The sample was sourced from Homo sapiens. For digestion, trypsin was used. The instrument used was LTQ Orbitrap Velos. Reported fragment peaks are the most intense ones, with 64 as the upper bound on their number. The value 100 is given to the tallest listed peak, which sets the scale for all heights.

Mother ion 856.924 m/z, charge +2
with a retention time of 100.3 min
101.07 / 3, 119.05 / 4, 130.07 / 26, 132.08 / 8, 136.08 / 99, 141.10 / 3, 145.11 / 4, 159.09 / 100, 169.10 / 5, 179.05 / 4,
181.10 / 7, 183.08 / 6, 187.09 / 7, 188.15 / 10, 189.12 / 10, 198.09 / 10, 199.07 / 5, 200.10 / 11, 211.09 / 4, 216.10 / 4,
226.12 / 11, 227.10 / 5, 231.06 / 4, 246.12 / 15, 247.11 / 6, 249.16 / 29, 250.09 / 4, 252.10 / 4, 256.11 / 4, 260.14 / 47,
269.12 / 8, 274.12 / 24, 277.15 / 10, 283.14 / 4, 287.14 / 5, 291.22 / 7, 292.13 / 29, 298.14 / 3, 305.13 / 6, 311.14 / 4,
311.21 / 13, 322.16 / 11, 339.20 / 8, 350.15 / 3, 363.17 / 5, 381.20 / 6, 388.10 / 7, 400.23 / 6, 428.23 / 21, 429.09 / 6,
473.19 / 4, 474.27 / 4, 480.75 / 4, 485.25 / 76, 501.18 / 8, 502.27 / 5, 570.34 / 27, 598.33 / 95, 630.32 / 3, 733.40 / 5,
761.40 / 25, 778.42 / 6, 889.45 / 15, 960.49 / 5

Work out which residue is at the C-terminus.
It is glycine (G).

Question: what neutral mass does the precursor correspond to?
Taking the proton mass 1.00728 off the m/z and then multiplying by 2 gives 1711.833 Da.

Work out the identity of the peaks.
y2 = 189.12, b1 = 260.14, b3 = 428.23, b4 = 485.25, b5 = 598.33, b6 = 761.40, b7 = 889.45, b8 = 960.49, a3 = 400.23, a5 = 570.34, a6 = 733.40, PA-CO internal = 141.10, PA internal = 169.10, QS-H2O internal = 198.09, QA internal = 200.10, QS internal = 216.10, PAG internal = 226.12, SW-CO internal = 246.12, IY-CO internal = 249.16, SW-H2O internal = 256.11, AQS-H2O internal = 269.12, SW internal = 274.12, IY internal = 277.15, AQS internal = 287.14, YQ internal = 292.13, WY-CO internal = 322.16, PAGI internal = 339.20, WY internal = 350.15, YQA internal = 363.17, PAGIY internal = 502.27, PAGIYQ internal = 630.32, immonium Q = 101.07, immonium Y = 136.08, immonium W = 159.09

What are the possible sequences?
- (+144.10)-DPAGIYQAQSWYLG (confident)

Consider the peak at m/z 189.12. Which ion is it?
The ion observed at m/z 189.12 is y2. It represents the last 2 residues (LG), charge 1+.

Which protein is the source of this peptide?
Nuclear factor 1 C-type (NFIC, P08651), residues 495 to 508.

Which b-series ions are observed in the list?
b1, b3, b4, b5, b6, b7 and b8.